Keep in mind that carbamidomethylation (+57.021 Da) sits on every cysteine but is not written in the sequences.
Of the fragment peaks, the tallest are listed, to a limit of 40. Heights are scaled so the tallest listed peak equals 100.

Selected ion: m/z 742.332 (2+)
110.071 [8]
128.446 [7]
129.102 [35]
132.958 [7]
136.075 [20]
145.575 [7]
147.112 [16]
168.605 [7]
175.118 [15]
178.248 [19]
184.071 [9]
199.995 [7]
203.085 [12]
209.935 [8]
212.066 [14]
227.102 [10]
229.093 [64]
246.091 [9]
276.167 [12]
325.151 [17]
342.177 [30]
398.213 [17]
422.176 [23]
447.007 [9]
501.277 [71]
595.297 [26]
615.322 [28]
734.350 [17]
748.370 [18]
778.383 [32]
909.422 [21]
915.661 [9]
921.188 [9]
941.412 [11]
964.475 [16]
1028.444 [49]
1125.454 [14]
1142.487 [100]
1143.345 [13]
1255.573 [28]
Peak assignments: y1 +R at 175.118, y2 +T at 276.167, y4 +PQ at 501.277, y5 +N at 615.322, y6 +Y at 778.383, y7 +M[Dioxidation] at 941.412, y8 +S at 1028.444, y9 +N at 1142.487, y10 +L at 1255.573, b2 +NN at 229.093, b3 +L at 342.177, y9-NH3 at 1125.454, b2-NH3 at 212.066, b3-NH3 at 325.151, immonium Y at 136.075
Potential peptides:
1. NNLNSM[Dioxidation]YNPQTR: 85%
2. something else: 15%
Modified residues: dioxidation on M6 | Formula: C59H94N20O23S | Monoisotopic mass: 1482.6521 Da | Share of listed intensity explained: 60% | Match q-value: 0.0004

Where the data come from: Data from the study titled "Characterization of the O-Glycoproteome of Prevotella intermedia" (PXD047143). The biological source of the sample is Prevotella intermedia ATCC 25611 = DSM 20706. Sample conditions: strain: ATCC 25611. The peptides result from digestion with trypsin. MS/MS acquired on Orbitrap Fusion Lumos.